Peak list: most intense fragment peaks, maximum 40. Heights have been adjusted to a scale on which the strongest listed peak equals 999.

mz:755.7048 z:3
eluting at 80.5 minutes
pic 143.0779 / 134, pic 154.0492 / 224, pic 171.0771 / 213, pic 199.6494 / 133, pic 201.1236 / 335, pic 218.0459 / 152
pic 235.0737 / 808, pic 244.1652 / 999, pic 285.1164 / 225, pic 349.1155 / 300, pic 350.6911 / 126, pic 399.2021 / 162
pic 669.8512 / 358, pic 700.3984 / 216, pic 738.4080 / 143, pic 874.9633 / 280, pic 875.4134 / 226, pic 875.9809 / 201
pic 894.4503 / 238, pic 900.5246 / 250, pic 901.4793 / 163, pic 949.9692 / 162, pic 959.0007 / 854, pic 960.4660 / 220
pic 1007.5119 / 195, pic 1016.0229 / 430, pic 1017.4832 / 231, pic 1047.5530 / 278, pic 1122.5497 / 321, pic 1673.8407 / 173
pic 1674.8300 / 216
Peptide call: SM(+15.99)NPAFQTSHTFSIGSQALPK 90%
Mods: oxidation on M2
Elemental formula: C99H153N27O32S
Intensity explained: 56%
Measured neutral mass: 2264.093 Da
Termini: one end was not made by the enzyme
What each peak is:
244.1652	y2 +PK
700.3984	y7
900.5246	y9 +SI
874.9633	y16^2
959.0007	y18^2 +PA
1016.0229	y19^2 +N
235.0737	b2 +SM(+15.99)
349.1155	b3 +N
901.4793	y17-H2O^2
1007.5119	y19-NH3^2
171.0771	b2-CH4SO
201.1236	int(SI)

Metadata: Proteins were subjected to digestion with trypsin. The fragmentation method was HCD.